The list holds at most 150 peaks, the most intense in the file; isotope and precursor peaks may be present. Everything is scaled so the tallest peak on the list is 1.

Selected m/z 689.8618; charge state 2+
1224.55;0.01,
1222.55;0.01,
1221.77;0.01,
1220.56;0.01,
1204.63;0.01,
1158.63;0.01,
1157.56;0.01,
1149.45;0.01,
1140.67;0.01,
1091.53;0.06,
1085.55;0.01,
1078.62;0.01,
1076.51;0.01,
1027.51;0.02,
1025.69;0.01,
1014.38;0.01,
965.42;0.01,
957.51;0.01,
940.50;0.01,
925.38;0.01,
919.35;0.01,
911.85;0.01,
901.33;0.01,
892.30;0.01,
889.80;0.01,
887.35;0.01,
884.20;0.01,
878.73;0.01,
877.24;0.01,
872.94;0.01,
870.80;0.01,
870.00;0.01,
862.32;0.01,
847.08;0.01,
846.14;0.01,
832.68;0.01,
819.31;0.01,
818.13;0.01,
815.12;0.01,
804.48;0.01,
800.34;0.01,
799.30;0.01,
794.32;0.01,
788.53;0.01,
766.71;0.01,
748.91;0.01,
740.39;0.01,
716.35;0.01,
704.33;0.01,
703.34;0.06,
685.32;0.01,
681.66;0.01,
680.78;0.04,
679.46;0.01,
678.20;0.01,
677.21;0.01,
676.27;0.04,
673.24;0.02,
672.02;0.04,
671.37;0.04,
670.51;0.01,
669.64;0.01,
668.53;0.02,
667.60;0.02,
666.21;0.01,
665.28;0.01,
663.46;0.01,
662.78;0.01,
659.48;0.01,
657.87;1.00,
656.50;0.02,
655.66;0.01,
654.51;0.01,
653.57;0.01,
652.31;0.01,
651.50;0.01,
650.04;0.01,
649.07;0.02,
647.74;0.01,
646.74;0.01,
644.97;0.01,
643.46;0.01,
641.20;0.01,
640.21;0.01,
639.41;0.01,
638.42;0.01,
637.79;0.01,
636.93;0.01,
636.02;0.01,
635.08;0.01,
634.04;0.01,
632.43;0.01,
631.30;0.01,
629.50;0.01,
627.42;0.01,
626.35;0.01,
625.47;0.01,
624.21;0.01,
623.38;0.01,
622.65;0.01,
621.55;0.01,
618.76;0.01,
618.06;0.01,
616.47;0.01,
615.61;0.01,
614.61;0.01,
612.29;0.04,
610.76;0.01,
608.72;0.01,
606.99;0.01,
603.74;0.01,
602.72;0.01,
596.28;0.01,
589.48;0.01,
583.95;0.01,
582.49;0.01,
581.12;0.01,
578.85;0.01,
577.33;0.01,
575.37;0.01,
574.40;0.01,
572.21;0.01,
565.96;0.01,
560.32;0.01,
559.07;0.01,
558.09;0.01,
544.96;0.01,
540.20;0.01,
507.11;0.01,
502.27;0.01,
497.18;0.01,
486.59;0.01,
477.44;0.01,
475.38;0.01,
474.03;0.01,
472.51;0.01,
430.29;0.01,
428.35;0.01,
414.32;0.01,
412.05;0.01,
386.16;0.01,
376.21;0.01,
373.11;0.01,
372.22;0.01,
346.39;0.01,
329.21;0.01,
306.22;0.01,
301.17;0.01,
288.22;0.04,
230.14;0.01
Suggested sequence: not identified

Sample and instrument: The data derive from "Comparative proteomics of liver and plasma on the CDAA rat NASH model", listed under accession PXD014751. The specimen is from Rattus norvegicus. Conditions of this sample: strain: Han Wistar (RjHan:WI); time: 12 weeks on diet; diet: CDAA and CSAA animals mixed in one TMT plex. Enzymatic digestion was performed using trypsin. The instrument was Orbitrap Fusion Lumos, and the fragmentation method was CID. The fragment scans are low resolution (about ±0.5 m/z).